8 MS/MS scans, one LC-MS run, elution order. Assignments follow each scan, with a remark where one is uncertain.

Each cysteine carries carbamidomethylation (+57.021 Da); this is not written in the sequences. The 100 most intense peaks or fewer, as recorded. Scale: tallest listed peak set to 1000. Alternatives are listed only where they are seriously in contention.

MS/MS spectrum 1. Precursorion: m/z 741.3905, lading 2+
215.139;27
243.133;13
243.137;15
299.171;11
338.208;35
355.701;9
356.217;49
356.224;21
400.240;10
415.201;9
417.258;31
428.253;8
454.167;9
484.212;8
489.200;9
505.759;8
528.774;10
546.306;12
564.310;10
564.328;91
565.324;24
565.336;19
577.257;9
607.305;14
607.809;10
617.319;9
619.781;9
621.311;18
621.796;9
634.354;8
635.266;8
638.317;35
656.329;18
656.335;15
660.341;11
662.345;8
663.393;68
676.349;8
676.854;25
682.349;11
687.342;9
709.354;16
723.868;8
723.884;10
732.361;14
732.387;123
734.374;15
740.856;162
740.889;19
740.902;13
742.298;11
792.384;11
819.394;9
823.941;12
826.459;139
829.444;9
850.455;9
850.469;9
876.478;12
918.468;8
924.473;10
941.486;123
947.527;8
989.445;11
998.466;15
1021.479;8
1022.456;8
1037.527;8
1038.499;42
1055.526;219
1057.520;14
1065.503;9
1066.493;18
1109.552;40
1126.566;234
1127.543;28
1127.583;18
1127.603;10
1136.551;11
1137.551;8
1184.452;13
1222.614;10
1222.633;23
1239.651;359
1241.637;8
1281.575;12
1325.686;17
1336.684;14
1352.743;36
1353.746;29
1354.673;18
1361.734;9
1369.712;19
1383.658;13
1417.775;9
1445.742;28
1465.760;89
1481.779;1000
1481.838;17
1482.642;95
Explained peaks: y3 at 417.258, y4 at 564.328, y5 at 663.393, y6 at 826.459, y7 at 941.486, y8 at 1055.526, y9 at 1126.566, y10 at 1239.651, y11 at 1352.743, b2 at 243.133, b3 at 356.217, b6 at 656.329, b7 at 819.394, b8 at 918.468, y7-NH3 at 924.473, y8-NH3 at 1038.499, y9-NH3 at 1109.552, y10-NH3 at 1222.614, b3-H2O at 338.208, b6-H2O at 638.317, a2 at 215.139, precursor-H2O++ at 732.387, precursor at 1481.779, LAN internal at 299.171, y4 iso1 at 565.336, y11 iso1 at 1353.746
Sequence: EILANN(deam)YVFNRK
Estimated probability: 0.99
Modifications: deamidation on N6
Chemical formula: C67H104N18O20
Species: Chryseobacterium nematophagum
Neutral mass: 1480.766 Da

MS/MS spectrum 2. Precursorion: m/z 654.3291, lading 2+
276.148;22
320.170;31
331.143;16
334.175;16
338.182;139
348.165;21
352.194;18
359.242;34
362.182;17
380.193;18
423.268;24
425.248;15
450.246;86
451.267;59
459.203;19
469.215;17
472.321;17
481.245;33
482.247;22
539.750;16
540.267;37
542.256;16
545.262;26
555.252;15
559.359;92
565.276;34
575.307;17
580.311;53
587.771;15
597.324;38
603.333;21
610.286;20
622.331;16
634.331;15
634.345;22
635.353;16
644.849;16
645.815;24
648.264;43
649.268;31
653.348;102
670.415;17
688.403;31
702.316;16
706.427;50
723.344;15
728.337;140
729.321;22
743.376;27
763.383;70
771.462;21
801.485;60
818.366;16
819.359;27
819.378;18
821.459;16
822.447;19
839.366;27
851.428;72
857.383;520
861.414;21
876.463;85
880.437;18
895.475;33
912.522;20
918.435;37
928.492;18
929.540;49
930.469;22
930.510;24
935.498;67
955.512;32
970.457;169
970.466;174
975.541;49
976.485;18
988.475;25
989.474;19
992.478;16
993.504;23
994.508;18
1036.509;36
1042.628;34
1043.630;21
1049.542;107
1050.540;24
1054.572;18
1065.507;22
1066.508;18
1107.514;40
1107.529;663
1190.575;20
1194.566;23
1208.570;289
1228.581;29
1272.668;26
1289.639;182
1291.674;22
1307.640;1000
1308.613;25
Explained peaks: y4 at 450.246, y5 at 565.276, y6 at 728.337, y7 at 857.383, y8 at 970.466, y9 at 1107.529, y10 at 1208.570, b3 at 338.182, b4 at 451.267, b5 at 580.311, b6 at 743.376, y3-NH3 at 362.182, y7-H2O at 839.366, y9-H2O++ at 545.262, y10-H2O at 1190.575, b3-H2O at 320.170, precursor-NH3++ at 645.815, precursor at 1307.640, HIE internal at 380.193
Sequence: VTHIEYDAFGR
Estimated probability: 0.99
Modifications: none
Chemical formula: C59H86N16O18
Neutral mass: 1306.644 Da

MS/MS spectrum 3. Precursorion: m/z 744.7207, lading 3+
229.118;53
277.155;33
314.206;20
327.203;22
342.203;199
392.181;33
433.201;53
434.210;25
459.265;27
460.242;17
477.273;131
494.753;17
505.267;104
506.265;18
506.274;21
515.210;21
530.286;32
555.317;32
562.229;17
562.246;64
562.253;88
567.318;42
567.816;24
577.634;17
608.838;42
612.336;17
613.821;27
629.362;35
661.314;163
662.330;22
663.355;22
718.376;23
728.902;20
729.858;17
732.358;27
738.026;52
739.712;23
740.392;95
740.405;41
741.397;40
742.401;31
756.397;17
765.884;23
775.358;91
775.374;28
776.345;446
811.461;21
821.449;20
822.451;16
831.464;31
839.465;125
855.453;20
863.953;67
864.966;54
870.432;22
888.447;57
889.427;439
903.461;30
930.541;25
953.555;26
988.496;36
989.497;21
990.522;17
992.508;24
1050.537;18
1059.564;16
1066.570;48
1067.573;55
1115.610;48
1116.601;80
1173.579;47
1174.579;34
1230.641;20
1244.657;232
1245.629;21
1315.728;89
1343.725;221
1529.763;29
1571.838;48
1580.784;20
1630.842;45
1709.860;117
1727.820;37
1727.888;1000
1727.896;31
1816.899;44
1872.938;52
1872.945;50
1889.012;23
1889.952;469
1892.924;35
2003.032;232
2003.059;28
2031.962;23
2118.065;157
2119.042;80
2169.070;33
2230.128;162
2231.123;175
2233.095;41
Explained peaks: y4 at 433.201, y5 at 562.246, y6 at 661.314, y7 at 776.345, y8 at 889.427, y9 at 988.496, y9++ at 494.753, y11 at 1173.579, y15 at 1630.842, y16 at 1727.888, y19 at 2119.042, b2 at 229.118, b3 at 342.203, b4 at 505.267, b7 at 831.464, b8 at 930.541, b9 at 1059.564, b9++ at 530.286, b10 at 1116.601, b11 at 1244.657, b12 at 1343.725, b13++ at 728.902, b14 at 1571.838, y14-H2O++ at 756.397, y16-H2O at 1709.860, y16-H2O++ at 855.453, y17-H2O at 1872.938, b11-H2O++ at 613.821, b12-H2O++ at 663.355, a3 at 314.206, a4 at 477.273, a12 at 1315.728, IY internal at 277.155, PTK internal at 327.203, DIY internal at 392.181, PTKVE internal at 555.317, PTKVEG internal at 612.336, b4 iso1 at 506.274, y9 iso1 at 989.497, y11 iso1 at 1174.579
Sequence: LDIYPTKVEGQVIN(deam)VEGNDK
Estimated probability: 0.99
Modifications: deamidation on N14
Chemical formula: C98H158N24O35
Neutral mass: 2231.140 Da

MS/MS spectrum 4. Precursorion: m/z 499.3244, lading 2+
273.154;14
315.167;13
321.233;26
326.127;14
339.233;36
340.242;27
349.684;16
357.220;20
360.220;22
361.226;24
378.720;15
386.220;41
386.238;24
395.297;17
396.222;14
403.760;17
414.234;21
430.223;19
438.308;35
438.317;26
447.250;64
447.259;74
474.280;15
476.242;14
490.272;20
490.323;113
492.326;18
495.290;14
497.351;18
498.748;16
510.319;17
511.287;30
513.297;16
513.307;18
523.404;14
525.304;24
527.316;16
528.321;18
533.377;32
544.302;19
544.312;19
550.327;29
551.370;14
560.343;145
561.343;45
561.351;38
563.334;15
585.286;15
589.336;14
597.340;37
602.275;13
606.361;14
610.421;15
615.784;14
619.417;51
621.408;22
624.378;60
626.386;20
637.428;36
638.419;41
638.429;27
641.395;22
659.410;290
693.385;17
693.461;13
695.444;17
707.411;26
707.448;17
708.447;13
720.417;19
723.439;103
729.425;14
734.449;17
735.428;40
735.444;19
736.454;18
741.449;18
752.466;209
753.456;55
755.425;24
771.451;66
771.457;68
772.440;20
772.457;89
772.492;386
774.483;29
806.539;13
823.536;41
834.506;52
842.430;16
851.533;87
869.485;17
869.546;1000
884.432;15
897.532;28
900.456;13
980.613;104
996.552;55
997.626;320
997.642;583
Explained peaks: y3 at 360.220, y4 at 447.259, y5 at 560.343, y6 at 659.410, y7 at 772.492, y8 at 869.546, b3 at 339.233, b4 at 438.308, b6 at 638.419, b7 at 752.466, b8 at 851.533, y4-NH3 at 430.223, y6-H2O at 641.395, b3-H2O at 321.233, b5-H2O at 533.377, b7-H2O at 734.449, b7-NH3 at 735.444, b8-NH3 at 834.506, a8 at 823.536, precursor-H2O++ at 490.323, precursor at 997.642, LSN internal at 315.167, VLSN internal at 414.234, y5 iso1 at 561.343, y5 iso1 at 561.351
Sequence: KPLVLSNVK
Estimated probability: 0.99
Modifications: none
Chemical formula: C46H84N12O12
Neutral mass: 996.634 Da

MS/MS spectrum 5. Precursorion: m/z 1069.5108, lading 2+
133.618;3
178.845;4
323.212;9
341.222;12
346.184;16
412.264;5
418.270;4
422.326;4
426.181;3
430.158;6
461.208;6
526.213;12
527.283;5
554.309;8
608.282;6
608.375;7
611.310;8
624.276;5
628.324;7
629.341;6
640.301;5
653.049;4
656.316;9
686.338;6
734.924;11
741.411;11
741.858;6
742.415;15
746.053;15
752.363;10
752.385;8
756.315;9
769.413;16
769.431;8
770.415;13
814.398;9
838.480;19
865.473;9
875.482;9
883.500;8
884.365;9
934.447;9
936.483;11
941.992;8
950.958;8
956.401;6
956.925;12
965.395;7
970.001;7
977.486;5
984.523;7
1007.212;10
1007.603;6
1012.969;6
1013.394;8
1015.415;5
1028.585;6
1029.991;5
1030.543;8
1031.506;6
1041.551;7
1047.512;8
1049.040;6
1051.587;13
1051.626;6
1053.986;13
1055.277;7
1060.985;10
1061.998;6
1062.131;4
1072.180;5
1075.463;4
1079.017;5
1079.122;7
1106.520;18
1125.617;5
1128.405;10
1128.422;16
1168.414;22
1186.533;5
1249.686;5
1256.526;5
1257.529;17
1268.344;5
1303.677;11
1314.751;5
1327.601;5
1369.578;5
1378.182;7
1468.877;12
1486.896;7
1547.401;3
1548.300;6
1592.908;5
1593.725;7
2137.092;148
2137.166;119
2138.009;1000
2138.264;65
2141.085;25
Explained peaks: y3 at 346.184, y4 at 461.208, y5 at 624.276, y7 at 884.365, y8 at 1013.394, y9 at 1128.422, y10 at 1256.526, y11 at 1369.578, y12++ at 741.858, y17++ at 1012.969, b3 at 341.222, b5 at 527.283, b6 at 656.316, b7 at 769.413, b10 at 1125.617, y13-H2O at 1593.725, b3-H2O at 323.212, b7-NH3 at 752.385, b8-NH3 at 865.473, b10-H2O++ at 554.309, a7 at 741.411, precursor-NH3++ at 1060.985, precursor at 2138.009, b7 iso1 at 770.415
Sequence: ILNADEIIKDQ(deam)EMYDGNR
Estimated probability: 0.50
Neutral mass: 2137.007 Da

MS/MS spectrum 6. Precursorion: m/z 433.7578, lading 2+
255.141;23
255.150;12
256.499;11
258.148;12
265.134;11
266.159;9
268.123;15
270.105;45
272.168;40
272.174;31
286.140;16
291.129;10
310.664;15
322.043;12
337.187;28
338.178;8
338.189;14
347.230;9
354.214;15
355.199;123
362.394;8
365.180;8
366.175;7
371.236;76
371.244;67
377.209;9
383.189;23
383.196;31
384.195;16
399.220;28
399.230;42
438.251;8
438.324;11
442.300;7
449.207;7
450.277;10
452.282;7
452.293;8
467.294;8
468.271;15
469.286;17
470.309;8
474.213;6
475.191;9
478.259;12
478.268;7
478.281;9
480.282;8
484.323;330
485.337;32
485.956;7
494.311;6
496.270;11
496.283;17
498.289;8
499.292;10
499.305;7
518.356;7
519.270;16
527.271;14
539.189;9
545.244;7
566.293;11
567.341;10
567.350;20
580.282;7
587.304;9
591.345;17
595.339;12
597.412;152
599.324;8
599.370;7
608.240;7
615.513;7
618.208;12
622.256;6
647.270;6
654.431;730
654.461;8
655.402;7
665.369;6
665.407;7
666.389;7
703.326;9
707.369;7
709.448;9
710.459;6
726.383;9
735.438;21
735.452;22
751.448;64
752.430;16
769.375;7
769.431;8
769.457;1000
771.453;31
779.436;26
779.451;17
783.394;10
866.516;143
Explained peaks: y2 at 272.174, y3 at 371.244, y4 at 484.323, y5 at 597.412, y6 at 654.431, y7 at 769.457, b3 at 270.105, b4 at 383.196, b5 at 496.270, b6 at 595.339, y2-NH3 at 255.141, y3-NH3 at 354.214, y4-NH3 at 467.294, y7-H2O at 751.448, y7-NH3 at 752.430, b4-H2O at 365.180, b5-H2O at 478.259, a4 at 355.199, a6 at 567.350, precursor at 866.516, DGL internal at 286.140, b4 iso1 at 384.195
Sequence: PDGLLVPR
Estimated probability: 0.99
Modifications: none
Chemical formula: C39H67N11O11
Neutral mass: 865.501 Da

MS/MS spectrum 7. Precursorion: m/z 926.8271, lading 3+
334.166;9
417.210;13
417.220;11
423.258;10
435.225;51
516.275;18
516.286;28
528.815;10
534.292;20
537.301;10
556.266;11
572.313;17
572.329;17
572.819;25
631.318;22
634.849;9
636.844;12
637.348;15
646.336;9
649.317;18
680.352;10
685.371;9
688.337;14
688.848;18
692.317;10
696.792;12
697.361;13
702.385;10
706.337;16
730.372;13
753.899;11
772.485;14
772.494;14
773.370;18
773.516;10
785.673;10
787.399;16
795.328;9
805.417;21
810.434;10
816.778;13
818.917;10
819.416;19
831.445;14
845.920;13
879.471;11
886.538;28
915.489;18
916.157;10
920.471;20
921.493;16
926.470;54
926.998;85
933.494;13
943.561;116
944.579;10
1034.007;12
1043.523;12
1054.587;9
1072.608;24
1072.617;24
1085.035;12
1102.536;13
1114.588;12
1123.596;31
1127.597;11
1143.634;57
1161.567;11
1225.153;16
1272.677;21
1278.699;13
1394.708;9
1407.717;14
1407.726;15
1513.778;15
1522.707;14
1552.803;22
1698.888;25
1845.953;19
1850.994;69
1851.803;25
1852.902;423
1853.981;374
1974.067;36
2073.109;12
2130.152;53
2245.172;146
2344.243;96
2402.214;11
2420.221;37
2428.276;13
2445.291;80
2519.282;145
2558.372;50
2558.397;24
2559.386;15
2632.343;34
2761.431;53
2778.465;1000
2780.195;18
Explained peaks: y7 at 772.494, y8 at 886.538, y9 at 943.561, y10 at 1072.608, y11 at 1143.634, y11++ at 572.329, y12 at 1272.677, y12++ at 636.844, y16 at 1698.888, y17 at 1845.953, y18 at 1974.067, y19 at 2073.109, y20 at 2130.152, y21 at 2245.172, y22 at 2344.243, y23 at 2445.291, y24 at 2558.372, b4 at 435.225, b5 at 534.292, b6 at 649.317, b7 at 706.337, b8 at 805.417, b9 at 933.494, b13++ at 697.361, b14++ at 753.899, b23 at 2420.221, b24 at 2519.282, b25 at 2632.343, y10-H2O at 1054.587, y21-NH3++ at 1114.588, y23-NH3 at 2428.276, b4-H2O at 417.210, b5-H2O at 516.286, b6-H2O at 631.318, b7-H2O at 688.337, b8-H2O at 787.399, b9-H2O at 915.489, b13-NH3++ at 688.848, b23-H2O at 2402.214, precursor at 2778.465, PSEIE internal at 556.266, y12++ iso1 at 637.348, y24 iso1 at 2559.386
Sequence: GYLTVDGVKFPSEIEAEGNGQ(deam)KVVIK
Estimated probability: 0.85
Lower-ranked matches: GYLTVDGVKFPSEIEAEGN(deam)GQKVVIK - 0.10
Localization is not certain.
Modifications: deamidation on Q21
Chemical formula: C125H200N30O41
Neutral mass: 2777.459 Da

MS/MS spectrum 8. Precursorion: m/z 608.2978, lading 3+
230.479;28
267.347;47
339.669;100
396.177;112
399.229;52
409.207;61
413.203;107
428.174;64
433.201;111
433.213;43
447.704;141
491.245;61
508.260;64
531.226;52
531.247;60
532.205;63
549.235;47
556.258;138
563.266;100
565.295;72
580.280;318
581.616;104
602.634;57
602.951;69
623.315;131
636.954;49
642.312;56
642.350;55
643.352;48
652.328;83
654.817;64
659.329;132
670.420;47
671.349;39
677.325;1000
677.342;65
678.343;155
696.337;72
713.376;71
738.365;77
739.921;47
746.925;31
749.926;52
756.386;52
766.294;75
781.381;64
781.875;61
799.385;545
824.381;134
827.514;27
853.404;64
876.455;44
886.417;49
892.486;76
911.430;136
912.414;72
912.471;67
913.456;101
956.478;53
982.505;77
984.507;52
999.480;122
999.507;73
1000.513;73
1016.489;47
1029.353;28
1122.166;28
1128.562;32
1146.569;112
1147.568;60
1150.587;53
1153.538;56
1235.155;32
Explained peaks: y4 at 433.201, y5 at 580.280, y6 at 677.325, y7 at 824.381, y8 at 911.430, y10 at 1153.538, y12++ at 677.342, b7 at 799.385, b8 at 912.471, b9 at 999.507, b10 at 1146.569, y8-NH3++ at 447.704, b6-H2O at 652.328, b7-H2O at 781.381, b9-H2O++ at 491.245, b10-H2O at 1128.562, precursor-NH3+++ at 602.634, b9 iso1 at 1000.513, b10 iso1 at 1147.568
Sequence: DKPESLEISFPFN(deam)GNK
Estimated probability: 0.85
Lower-ranked matches: DKPESLEISFPFNGN(deam)K - 0.10
Localization is not certain.
Modifications: deamidation on N13
Chemical formula: C82H123N19O28
Species: Chryseobacterium nematophagum
Neutral mass: 1821.872 Da

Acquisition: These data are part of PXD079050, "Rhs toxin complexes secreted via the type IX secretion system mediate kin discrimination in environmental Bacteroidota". The sample was taken from Chryseobacterium nematophagum. The sample: material: culture supernatant (secreted proteins); genotype: wild type; time: overnight culture; extract: TCA precipitation. For digestion, trypsin was used. The instrument was timsTOF HT.